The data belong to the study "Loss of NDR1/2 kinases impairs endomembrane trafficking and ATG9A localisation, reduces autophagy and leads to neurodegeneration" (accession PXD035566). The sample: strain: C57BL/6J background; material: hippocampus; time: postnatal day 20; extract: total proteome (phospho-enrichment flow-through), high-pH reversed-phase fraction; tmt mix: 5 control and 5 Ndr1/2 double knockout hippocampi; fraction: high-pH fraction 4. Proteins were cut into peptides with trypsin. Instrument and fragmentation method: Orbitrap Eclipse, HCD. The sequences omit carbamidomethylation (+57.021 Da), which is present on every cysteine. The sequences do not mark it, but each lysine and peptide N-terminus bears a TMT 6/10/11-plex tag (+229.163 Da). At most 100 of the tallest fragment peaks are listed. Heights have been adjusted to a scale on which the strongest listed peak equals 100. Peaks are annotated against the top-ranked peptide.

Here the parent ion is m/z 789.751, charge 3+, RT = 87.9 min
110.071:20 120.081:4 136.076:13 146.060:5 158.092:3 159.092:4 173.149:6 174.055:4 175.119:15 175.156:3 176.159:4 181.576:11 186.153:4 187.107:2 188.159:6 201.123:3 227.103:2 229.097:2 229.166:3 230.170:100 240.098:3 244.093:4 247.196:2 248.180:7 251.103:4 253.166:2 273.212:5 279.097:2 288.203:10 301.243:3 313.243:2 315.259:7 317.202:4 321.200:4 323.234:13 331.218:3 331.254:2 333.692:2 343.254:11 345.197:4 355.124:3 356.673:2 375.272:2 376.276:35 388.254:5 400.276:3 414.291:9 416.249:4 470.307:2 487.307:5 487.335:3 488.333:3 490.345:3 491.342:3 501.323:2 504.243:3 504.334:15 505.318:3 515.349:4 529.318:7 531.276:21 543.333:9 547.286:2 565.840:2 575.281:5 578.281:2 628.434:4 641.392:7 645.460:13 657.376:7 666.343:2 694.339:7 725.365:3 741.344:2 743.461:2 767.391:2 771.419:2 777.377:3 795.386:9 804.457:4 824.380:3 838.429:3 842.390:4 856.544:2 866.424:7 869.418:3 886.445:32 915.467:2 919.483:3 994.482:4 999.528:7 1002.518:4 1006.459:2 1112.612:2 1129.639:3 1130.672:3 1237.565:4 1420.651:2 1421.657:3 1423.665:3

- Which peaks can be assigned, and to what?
  - y1 +K, 376.276
- y3 +IR, 645.460
- y3^2, 323.234
- y7, 1130.672
- y7^2, 565.840
- b1 +W, 416.249
- b2 +D, 531.276
- b3 +Y, 694.339
- b4 +T, 795.386
- b5 +A, 866.424
- b6 +Q, 994.482
- b8 +QD, 1237.565
- y2-NH3, 515.349
- y3-NH3, 628.434
- y4-NH3, 743.461
- y5-NH3, 856.544
- b4-H2O, 777.377
- a1, 388.254
- a3, 666.343
- a4, 767.391
- a5, 838.429
- Imm-Y, 136.076
- Imm-W, 159.092
- whole tag, 230.170

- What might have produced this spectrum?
  WDYTAQQDQELDIRK
Certainty: 99%
Alternative assignments: nothing close

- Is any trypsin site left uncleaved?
  Missed cleavages: 1; C-terminal to R14.

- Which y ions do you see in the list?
  y1, y3 and y7.